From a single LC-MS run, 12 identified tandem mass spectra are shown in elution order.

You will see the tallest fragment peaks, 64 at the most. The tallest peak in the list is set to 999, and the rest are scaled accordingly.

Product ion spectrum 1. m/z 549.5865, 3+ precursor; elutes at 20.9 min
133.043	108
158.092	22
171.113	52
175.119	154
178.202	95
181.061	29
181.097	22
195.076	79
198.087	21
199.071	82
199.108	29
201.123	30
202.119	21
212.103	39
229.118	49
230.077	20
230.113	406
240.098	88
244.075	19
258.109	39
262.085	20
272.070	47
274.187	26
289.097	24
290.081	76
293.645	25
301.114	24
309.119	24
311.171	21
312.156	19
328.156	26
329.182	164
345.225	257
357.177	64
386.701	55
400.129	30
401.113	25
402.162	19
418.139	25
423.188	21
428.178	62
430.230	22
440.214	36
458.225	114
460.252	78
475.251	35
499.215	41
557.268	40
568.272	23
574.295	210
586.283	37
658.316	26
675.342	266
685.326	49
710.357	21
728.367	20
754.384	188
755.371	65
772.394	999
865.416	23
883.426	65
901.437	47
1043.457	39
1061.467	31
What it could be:
1) TQVEQC[+57.0215]EPTNDAVR [0.99]
Peaks accounted for: 133.043 (imm C(cam)); 158.092 (y1-NH3); 171.113 (int. AV); 175.119 (y1); 181.097 (int. PT-H2O); 199.108 (int. PT); 201.123 (int. VE-CO); 202.119 (a2); 212.103 (b2-H2O); 229.118 (int. VE); 230.077 (int. ND); 230.113 (b2); 240.098 (int. EQ-H2O); 258.109 (int. EQ); 262.085 (int. C[+57.0215]E-CO); 272.070 (int. C[+57.0215]E-H2O); 274.187 (y2); 289.097 (int. QC[+57.0215]); 290.081 (int. C[+57.0215]E); 301.114 (int. NDA); 311.171 (b3-H2O); 312.156 (b3-NH3); 329.182 (b3); 345.225 (y3); 357.177 (int. QVE); 386.701 (y7^2); 400.129 (int. EQC[+57.0215]-H2O); 402.162 (int. TNDA); 418.139 (int. EQC[+57.0215]); 428.178 (int. PTND); 430.230 (a4); 440.214 (b4-H2O); 458.225 (b4); 460.252 (y4); 499.215 (int. PTNDA); 557.268 (y5-NH3); 568.272 (b5-H2O); 574.295 (y5); 586.283 (b5); 658.316 (y6-NH3); 675.342 (y6); 754.384 (y7-H2O); 755.371 (y7-NH3); 772.394 (y7); 883.426 (y8-H2O); 901.437 (y8); 1043.457 (y9-H2O); 1061.467 (y9)

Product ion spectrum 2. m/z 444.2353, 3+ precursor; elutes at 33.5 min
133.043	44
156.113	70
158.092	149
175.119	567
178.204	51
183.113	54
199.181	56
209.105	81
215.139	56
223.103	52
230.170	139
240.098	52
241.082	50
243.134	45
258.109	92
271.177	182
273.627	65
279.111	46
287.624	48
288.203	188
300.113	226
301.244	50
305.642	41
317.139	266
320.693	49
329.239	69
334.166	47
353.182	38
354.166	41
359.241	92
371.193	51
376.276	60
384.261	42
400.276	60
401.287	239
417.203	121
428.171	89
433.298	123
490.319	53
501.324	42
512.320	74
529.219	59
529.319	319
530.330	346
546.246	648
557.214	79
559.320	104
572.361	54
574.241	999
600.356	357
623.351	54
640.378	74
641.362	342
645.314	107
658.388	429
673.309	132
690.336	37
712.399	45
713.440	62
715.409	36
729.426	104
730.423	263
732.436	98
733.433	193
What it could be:
1) C[+57.0215]RQEVQELLR [0.99]
Peaks accounted for: 133.043 (a1); 158.092 (y1-NH3); 175.119 (y1); 215.139 (int. EL-CO); 223.103 (b3^2); 240.098 (int. QE-H2O); 243.134 (int. EL); 258.109 (int. QE); 271.177 (y2-NH3); 279.111 (b4-NH3^2); 287.624 (b4^2); 288.203 (y2); 300.113 (b2-NH3); 317.139 (b2); 320.693 (y5-H2O^2); 353.182 (int. QEL-H2O); 371.193 (int. QEL); 384.261 (y3-NH3); 401.287 (y3); 417.203 (a3); 428.171 (b3-NH3); 512.320 (y4-H2O); 530.330 (y4); 546.246 (a4); 557.214 (b4-NH3); 574.241 (b4); 640.378 (y5-H2O); 641.362 (y5-NH3); 645.314 (a5); 658.388 (y5); 673.309 (b5)

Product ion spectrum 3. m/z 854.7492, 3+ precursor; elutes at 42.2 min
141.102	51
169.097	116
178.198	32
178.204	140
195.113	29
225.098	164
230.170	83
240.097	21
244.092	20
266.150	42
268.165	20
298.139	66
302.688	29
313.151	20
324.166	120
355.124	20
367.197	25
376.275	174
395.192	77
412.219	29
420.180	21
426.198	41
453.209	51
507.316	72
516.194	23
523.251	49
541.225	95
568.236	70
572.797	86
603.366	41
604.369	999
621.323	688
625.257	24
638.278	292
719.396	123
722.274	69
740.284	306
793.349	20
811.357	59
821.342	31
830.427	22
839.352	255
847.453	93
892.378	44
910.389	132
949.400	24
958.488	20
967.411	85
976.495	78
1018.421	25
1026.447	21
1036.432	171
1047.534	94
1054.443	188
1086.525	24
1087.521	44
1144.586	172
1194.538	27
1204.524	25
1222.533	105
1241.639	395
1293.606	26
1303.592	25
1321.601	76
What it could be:
1) SHVEDGDVAGSPAVPPAEQDPMK[+229.1629] [0.99]
Peaks accounted for: 141.102 (int. PA-CO); 169.097 (int. PA); 195.113 (int. PP); 225.098 (b2); 230.170 (cleaved tag); 244.092 (int. QD); 266.150 (int. PPA); 268.165 (int. PAV); 298.139 (int. PAE); 302.688 (y3^2); 313.151 (int. AGSP); 324.166 (b3); 376.275 (y1); 395.192 (int. PPAE); 420.180 (b8^2); 426.198 (int. PAEQ); 453.209 (b4); 507.316 (y2); 523.251 (int. PPAEQ); 541.225 (int. PAEQD); 568.236 (b5); 572.797 (y8^2); 604.369 (y3); 621.323 (y9^2); 625.257 (b6); 638.278 (int. PPAEQD); 719.396 (y4); 722.274 (b7-H2O); 740.284 (b7); 811.357 (a8); 821.342 (b8-H2O); 830.427 (y5-NH3); 839.352 (b8); 847.453 (y5); 892.378 (b9-H2O); 910.389 (b9); 949.400 (b10-H2O); 958.488 (y6-H2O); 967.411 (b10); 976.495 (y6); 1026.447 (a11); 1036.432 (b11-H2O); 1047.534 (y7); 1054.443 (b11); 1144.586 (y8); 1194.538 (a13); 1204.524 (b13-H2O); 1222.533 (b13); 1241.639 (y9); 1293.606 (a14); 1303.592 (b14-H2O); 1321.601 (b14)

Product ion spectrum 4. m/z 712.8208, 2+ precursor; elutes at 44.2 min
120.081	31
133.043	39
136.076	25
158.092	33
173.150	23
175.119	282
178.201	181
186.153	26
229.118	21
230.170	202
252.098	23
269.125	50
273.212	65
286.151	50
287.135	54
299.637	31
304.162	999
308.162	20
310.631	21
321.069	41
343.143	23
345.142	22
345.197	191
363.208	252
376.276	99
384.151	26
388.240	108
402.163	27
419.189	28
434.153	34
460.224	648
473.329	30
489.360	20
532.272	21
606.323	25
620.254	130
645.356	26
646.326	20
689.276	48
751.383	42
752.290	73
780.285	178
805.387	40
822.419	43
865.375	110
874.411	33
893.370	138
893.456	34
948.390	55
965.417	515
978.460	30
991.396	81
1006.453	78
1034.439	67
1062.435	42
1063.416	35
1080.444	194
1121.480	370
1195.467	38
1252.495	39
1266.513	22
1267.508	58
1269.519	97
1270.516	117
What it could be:
1) [+229.1629]-DN[+0.9840]C[+57.0215]C[+57.0215]ILDER [0.99]
Peaks accounted for: 133.043 (imm C(cam)); 158.092 (y1-NH3); 175.119 (y1); 229.118 (int. LD); 230.170 (cleaved tag); 286.151 (y2-H2O); 287.135 (y2-NH3); 304.162 (y2); 321.069 (int. C[+57.0215]C[+57.0215]); 345.197 (b1); 402.163 (y3-NH3); 419.189 (y3); 434.153 (int. C[+57.0215]C[+57.0215]I); 460.224 (b2); 532.272 (y4); 620.254 (b3); 645.356 (y5); 752.290 (a4); 780.285 (b4); 805.387 (y6); 865.375 (a5); 893.370 (b5); 948.390 (y7-NH3); 965.417 (y7); 978.460 (a6); 1006.453 (b6); 1062.435 (y8-H2O); 1063.416 (y8-NH3); 1080.444 (y8); 1121.480 (b7)

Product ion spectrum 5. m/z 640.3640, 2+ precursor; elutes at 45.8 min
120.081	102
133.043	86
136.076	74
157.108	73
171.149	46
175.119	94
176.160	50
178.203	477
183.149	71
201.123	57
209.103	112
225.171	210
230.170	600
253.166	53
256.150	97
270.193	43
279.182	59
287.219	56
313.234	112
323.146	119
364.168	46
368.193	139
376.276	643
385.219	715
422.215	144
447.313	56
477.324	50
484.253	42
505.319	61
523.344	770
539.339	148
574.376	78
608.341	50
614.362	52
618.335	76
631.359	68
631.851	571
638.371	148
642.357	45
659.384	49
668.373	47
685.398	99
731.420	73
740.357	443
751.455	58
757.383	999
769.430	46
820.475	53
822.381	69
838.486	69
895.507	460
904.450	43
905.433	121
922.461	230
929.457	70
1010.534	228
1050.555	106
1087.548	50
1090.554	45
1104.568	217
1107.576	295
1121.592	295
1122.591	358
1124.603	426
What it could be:
1) RIDGSLDFK[+229.1629] [0.99]
Peaks accounted for: 120.081 (imm F); 201.123 (int. SL); 230.170 (cleaved tag); 253.166 (b2-NH3); 270.193 (b2); 368.193 (b3-NH3); 376.276 (y1); 385.219 (b3); 523.344 (y2); 614.362 (a6); 631.359 (precursor-H2O^2); 631.851 (precursor-NH3^2); 638.371 (y3); 642.357 (b6); 740.357 (b7-NH3); 751.455 (y4); 757.383 (b7); 820.475 (y5-H2O); 838.486 (y5); 895.507 (y6); 904.450 (b8); 1010.534 (y7)

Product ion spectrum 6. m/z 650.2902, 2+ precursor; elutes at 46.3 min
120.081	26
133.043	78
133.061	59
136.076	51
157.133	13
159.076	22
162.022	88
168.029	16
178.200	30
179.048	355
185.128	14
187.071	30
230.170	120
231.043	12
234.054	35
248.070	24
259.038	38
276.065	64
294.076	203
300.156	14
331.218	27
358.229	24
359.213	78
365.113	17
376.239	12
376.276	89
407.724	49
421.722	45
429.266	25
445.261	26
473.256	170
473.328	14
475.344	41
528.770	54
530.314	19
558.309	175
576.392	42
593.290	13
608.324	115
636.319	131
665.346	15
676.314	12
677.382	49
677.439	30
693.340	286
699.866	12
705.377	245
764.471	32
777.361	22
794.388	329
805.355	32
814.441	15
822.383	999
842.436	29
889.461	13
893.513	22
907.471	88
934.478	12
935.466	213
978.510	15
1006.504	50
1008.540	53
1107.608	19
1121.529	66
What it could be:
1) [+229.1629]-ENYGELADC[+57.0215] [0.99]
Peaks accounted for: 133.043 (imm C(cam)); 136.076 (imm Y); 157.133 (int. LA-CO); 159.076 (int. GE-CO); 179.048 (y1); 185.128 (int. LA); 187.071 (int. GE); 230.170 (cleaved tag); 276.065 (y2-H2O); 294.076 (y2); 300.156 (int. GEL); 331.218 (a1); 359.213 (b1); 365.113 (y3); 445.261 (a2); 473.256 (b2); 608.324 (a3); 636.319 (b3); 665.346 (a4); 676.314 (b4-NH3); 693.340 (b4); 794.388 (a5); 805.355 (b5-NH3); 822.383 (b5); 907.471 (a6); 935.466 (b6); 978.510 (a7); 1006.504 (b7); 1121.529 (b8)

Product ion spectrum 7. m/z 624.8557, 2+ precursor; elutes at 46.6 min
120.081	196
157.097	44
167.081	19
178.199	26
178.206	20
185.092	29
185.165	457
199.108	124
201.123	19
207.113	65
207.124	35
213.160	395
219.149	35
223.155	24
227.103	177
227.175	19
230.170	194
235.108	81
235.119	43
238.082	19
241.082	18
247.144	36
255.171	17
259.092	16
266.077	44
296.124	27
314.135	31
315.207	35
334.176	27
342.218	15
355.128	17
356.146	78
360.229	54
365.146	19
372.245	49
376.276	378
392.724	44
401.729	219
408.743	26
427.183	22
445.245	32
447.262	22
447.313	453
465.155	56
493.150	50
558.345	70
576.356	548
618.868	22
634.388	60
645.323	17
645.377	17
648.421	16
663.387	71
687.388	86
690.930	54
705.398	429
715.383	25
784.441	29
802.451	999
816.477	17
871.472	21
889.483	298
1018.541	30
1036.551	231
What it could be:
1) IVFSPEEAK[+229.1629] [0.99]
Peaks accounted for: 120.081 (imm F); 157.097 (int. SP-CO); 167.081 (int. SP-H2O); 185.092 (int. SP); 185.165 (a2); 199.108 (int. PE-CO); 207.113 (int. FS-CO); 213.160 (b2); 219.149 (int. VF-CO); 227.103 (int. PE); 230.170 (cleaved tag); 235.108 (int. FS); 241.082 (int. EE-H2O); 247.144 (int. VF); 259.092 (int. EE); 296.124 (int. SPE-H2O); 314.135 (int. SPE); 334.176 (int. VFS); 342.218 (b3-H2O); 356.146 (int. PEE); 360.229 (b3); 376.276 (y1); 392.724 (y5-H2O^2); 401.729 (y5^2); 427.183 (int. PEEA); 445.245 (y6^2); 447.262 (b4); 447.313 (y2); 558.345 (y3-H2O); 576.356 (y3); 687.388 (y4-H2O); 705.398 (y4); 784.441 (y5-H2O); 802.451 (y5); 871.472 (y6-H2O); 889.483 (y6); 1018.541 (y7-H2O); 1036.551 (y7)

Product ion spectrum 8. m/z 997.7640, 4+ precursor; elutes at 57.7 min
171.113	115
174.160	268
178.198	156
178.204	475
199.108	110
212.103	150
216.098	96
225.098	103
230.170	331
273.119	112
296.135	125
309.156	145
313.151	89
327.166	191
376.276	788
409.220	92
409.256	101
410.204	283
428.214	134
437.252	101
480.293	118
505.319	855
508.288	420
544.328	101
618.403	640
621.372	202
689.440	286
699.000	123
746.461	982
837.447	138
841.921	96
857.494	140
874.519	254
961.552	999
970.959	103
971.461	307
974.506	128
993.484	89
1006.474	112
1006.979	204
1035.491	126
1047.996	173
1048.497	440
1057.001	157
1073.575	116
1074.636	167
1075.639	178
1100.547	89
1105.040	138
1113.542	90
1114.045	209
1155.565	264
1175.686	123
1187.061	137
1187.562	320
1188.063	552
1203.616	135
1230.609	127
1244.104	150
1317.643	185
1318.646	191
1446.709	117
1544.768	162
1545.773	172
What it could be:
1) [+229.1629]-SHAISEHVEDAGVHSGDATLMLPTQTISQGAIEK[+229.1629] [0.90]
Peaks accounted for: 230.170 (cleaved tag); 273.119 (int. SQG); 309.156 (int. PTQ-H2O); 327.166 (int. PTQ); 376.276 (y1); 409.220 (int. HAIS); 428.214 (int. PTQT); 505.319 (y2); 618.403 (y3); 689.440 (y4); 746.461 (y5); 857.494 (y6-NH3); 874.519 (y6); 961.552 (y7); 1074.636 (y8); 1075.639 (y8 M+1); 1100.547 (b30^3); 1175.686 (y9); 1187.562 (b21^2); 1188.063 (b21^2 M+1); 1244.104 (b22^2)

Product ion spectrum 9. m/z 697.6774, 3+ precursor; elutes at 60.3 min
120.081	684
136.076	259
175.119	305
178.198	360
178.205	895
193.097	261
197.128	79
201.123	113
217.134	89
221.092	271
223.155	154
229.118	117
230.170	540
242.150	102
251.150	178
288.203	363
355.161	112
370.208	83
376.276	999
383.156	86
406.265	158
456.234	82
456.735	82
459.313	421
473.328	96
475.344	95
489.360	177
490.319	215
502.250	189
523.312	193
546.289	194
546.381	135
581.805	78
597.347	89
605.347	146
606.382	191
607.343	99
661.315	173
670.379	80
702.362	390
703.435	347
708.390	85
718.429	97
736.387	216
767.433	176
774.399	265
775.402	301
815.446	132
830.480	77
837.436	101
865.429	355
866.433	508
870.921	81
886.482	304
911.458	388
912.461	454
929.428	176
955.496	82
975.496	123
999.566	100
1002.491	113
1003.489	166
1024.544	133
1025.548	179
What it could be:
1) [+229.1629]-M[+15.9949]FFEEHLHLDEEIR isolated at M+1 [0.99]
Peaks accounted for: 120.081 (imm F); 175.119 (y1); 230.170 (cleaved tag); 288.203 (y2); 456.234 (y7^2); 456.735 (y7^2 M+1); 546.289 (y4); 607.343 (b3-CH4SO); 661.315 (y5); 736.387 (b4-CH4SO); 774.399 (y6); 775.402 (y6 M+1); 865.429 (b5-CH4SO); 866.433 (b5-CH4SO M+1); 911.458 (y7); 912.461 (y7 M+1); 929.428 (b5); 1002.491 (b6-CH4SO); 1003.489 (b6-CH4SO M+1); 1024.544 (y8); 1025.548 (y8 M+1)

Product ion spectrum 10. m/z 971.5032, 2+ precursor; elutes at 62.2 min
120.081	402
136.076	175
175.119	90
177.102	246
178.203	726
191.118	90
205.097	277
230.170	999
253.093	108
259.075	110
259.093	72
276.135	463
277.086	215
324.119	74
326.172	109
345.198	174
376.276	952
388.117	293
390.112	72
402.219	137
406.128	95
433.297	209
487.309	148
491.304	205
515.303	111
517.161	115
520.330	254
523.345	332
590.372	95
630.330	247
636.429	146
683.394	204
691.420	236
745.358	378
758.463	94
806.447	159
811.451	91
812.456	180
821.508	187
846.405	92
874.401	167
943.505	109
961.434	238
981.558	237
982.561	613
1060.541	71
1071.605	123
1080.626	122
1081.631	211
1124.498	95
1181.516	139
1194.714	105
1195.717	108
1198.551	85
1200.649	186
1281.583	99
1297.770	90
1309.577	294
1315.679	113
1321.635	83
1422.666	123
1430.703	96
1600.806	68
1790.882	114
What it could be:
1) EEM[+15.9949]ELTLVGLQYSGK[+229.1629] [0.99]
Peaks accounted for: 136.076 (imm Y); 230.170 (cleaved tag); 259.093 (b2); 376.276 (y1); 388.117 (b3-H2O); 406.128 (b3); 433.297 (y2); 517.161 (b4-H2O); 520.330 (y3); 683.394 (y4); 811.451 (y5); 981.558 (y7); 1080.626 (y8)

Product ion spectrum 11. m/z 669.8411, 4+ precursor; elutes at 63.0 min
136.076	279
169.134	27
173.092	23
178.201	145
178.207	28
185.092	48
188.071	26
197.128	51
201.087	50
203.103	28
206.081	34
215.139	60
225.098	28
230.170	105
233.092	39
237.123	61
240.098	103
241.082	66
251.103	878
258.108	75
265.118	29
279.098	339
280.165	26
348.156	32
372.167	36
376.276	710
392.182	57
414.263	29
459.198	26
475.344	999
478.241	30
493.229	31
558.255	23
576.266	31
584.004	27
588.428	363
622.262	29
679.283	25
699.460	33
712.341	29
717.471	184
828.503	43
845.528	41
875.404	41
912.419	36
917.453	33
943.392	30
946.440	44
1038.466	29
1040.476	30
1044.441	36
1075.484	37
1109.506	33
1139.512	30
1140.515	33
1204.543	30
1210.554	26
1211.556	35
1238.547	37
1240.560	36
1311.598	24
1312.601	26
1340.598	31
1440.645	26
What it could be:
1) DYLTTYYSFHSGPVAEQEIVK[+229.1629] [0.90]
Peaks accounted for: 136.076 (imm Y); 169.134 (int. PV-CO); 173.092 (int. AE-CO); 185.092 (int. TT-H2O); 197.128 (int. PV); 201.087 (int. AE); 203.103 (int. TT); 215.139 (int. LT); 225.098 (int. HS); 230.170 (cleaved tag); 237.123 (int. TY-CO); 240.098 (int. EQ-H2O); 251.103 (a2); 258.108 (int. EQ); 265.118 (int. TY); 279.098 (b2); 372.167 (int. SFH); 376.276 (y1); 392.182 (b3); 414.263 (y5-H2O^2); 459.198 (int. SFHS); 475.344 (y2); 493.229 (b4); 576.266 (b5-H2O); 588.428 (y3); 699.460 (y4-H2O); 717.471 (y4); 828.503 (y5-NH3); 845.528 (y5)

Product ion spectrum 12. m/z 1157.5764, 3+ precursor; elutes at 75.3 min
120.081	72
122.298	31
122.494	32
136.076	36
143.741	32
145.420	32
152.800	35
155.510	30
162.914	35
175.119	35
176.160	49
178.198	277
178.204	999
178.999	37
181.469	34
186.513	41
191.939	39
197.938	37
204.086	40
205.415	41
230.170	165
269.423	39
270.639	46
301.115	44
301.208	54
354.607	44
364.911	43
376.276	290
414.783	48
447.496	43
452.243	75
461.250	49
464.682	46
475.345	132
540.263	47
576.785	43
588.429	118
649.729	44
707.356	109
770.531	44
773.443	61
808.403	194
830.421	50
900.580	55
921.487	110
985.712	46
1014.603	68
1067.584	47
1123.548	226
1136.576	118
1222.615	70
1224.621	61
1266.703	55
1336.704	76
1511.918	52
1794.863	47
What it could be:
1) [+229.1629]-GYQETISDVLNDAIFDEDHDEM[+15.9949]VIVK[+229.1629] isolated at M+1 [0.85]
2) anything else [0.15]
Peaks accounted for: 120.081 (imm F); 136.076 (imm Y); 230.170 (cleaved tag); 301.115 (int. NDA); 376.276 (y1); 475.345 (y2); 588.429 (y3); 707.356 (b4); 770.531 (y5-CH4SO); 808.403 (b5); 921.487 (b6); 1014.603 (y7-CH4SO); 1123.548 (b8); 1222.615 (b9)

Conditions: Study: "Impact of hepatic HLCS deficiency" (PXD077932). This one is from Mus musculus. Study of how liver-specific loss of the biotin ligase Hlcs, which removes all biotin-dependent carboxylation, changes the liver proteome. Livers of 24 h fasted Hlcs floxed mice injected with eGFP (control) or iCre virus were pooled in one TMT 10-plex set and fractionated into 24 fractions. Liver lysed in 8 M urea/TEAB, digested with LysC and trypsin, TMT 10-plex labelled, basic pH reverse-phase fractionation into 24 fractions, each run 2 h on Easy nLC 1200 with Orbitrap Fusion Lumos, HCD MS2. Experimental condition: run type: fraction series; material: liver; genotype: Hlcs floxed; time: 24 h fasted; tmt mix: eGFP-injected control and iCre-injected Hlcs liver knockout; fraction: 16. Protease used: trypsin. Spectra were acquired by HCD fragmentation; the instrument was Orbitrap Fusion Lumos.